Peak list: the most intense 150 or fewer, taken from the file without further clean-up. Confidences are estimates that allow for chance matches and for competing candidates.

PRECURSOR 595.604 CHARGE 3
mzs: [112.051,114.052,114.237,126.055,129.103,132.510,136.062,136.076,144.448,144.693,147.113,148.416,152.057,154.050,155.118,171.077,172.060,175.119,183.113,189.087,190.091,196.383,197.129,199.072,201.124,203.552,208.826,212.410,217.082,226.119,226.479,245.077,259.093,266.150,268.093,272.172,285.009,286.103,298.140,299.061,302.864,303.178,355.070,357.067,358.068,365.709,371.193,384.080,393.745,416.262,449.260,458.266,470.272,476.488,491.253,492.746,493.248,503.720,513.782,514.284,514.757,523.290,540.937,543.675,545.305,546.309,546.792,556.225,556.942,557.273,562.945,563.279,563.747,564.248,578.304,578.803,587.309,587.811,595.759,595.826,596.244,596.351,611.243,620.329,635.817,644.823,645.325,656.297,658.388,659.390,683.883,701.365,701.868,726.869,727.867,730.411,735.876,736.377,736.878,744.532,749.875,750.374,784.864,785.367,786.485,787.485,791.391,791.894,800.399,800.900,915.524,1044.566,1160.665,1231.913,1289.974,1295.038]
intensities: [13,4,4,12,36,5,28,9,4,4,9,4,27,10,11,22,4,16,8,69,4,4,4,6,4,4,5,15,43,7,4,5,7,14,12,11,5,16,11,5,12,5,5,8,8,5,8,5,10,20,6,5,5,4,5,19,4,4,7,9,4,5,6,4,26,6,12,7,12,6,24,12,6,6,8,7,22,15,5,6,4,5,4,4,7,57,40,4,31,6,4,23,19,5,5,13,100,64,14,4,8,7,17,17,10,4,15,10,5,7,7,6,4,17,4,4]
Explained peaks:
175.119,y1 +R
303.178,y2 +Q
416.262,y3 +L
545.305,y4 +E
658.388,y5 +L
786.485,y6 +K
393.745,y6++
915.524,y7 +E
458.266,y7++
1044.566,y8 +E
587.309,y9++ +E
644.823,y10++ +D
701.365,y11++ +L
784.864,y12++ +S(+79.97)
217.082,b2 +SE
384.080,b3 +S(+79.97)
449.260,y7-H2O++
513.782,y8-H2O++
578.304,y9-H2O++
635.817,y10-H2O++
735.876,y12-H3PO4++
800.399,y13-H3PO4++
199.072,b2-H2O
286.103,b3-H3PO4
189.087,a2
562.945,p-H3PO4+++
245.077,int DE
259.093,int EE
371.193,int ELQ
190.091,a2 isotope
546.309,y4 isotope
563.279,p-H3PO4+++ isotope
578.803,y9-H2O++ isotope
587.811,y9++ isotope
645.325,y10++ isotope
659.390,y5 isotope
701.868,y11++ isotope
736.377,y12-H3PO4++ isotope
736.878,y12-H3PO4++ 2nd isotope
785.367,y12++ isotope
787.485,y6 isotope
800.900,y13-H3PO4++ isotope
Candidate: SES(+79.97)LDEEEKLELQR
Confidence: 0.99
Molecular formula: C70H118N19O33P
Share of listed intensity explained: 57%
Backbone bonds with an ion: 12 of 13
From protein: cAMP-regulated phosphoprotein 21 (ARPP21, Q9UBL0)
Position in protein: 31-44
Species: Homo sapiens
Precursor neutral mass: 1783.790 Da
Residues the ladder does not order: S1-E2

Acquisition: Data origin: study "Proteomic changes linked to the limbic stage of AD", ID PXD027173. This sample is of Homo sapiens origin. Experimental condition: material: brain tissue, entorhinal cortex; clinical group: Alzheimer's disease (Braak stage III-IV); extract: Fe(III)-IMAC phosphopeptide enrichment. For digestion, trypsin was used. The fragmentation method was HCD, and the measurements were made on Q Exactive HF.